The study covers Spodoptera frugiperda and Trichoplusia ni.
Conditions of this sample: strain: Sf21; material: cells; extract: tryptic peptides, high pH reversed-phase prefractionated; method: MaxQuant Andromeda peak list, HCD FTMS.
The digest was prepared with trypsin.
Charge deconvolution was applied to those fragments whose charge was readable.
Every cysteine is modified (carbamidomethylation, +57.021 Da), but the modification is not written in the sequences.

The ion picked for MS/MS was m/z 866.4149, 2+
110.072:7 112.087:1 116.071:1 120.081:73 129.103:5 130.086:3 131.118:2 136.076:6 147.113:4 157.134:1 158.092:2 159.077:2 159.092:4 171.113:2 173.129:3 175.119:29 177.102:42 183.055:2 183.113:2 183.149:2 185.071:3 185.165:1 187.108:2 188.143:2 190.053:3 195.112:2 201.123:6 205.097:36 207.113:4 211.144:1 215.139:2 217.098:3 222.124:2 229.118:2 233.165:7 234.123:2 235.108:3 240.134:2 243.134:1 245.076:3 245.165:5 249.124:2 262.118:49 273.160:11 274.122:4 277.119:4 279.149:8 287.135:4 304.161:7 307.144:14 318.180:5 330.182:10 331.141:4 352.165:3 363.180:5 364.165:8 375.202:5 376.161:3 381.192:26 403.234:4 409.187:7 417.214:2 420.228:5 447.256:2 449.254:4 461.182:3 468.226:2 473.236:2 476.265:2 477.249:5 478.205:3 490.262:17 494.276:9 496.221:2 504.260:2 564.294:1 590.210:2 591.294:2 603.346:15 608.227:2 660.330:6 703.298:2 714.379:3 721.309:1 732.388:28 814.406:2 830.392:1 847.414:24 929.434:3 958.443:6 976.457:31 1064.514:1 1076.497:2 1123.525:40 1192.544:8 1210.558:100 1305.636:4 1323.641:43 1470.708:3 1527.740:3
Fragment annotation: 1210.56 -> y10, 120.08 -> imm. F, 262.12 -> b3, 1323.64 -> y11, 177.10 -> a2, 1123.53 -> y9, 205.10 -> b2, 976.46 -> y8, 175.12 -> y1, 732.39 -> y6, 381.19 -> a4, 847.41 -> y7, 490.26 -> y4, 603.35 -> y5, 1192.54 -> y10-H2O, 409.19 -> b4, 304.16 -> y2, 958.44 -> y8-H2O, 201.12 -> int. LS, 318.18 -> int. GFL, 1305.64 -> y11-H2O, 403.23 -> y3, 277.12 -> int. FE, 287.14 -> y2-NH3, 207.11 -> int. SF-CO, 245.08 -> int. ED, 235.11 -> int. SF, 217.10 -> int. SF-H2O, 1527.74 -> y13, 714.38 -> y6-H2O, 352.17 -> int. FGF, 1470.71 -> y12, 173.13 -> int. LS-CO, 229.12 -> int. VE, 234.12 -> a3, 158.09 -> y1-NH3, 591.29 -> b6-H2O, 187.11 -> int. SV, 183.11 -> int. LS-H2O, 504.26 -> b5-H2O, 473.24 -> y4-NH3, 249.12 -> int. FE-CO, 215.14 -> int. EI-CO, 830.39 -> y7-NH3, 243.13 -> int. EI, 112.09 -> imm. R-NH3
Proposed peptide: GFGFLSFEDEISVER, firm
Modifications: none; Precursor error: +0.0 ppm; Bond coverage: 13 of 14; Order not fixed by the main ion series: G1-F2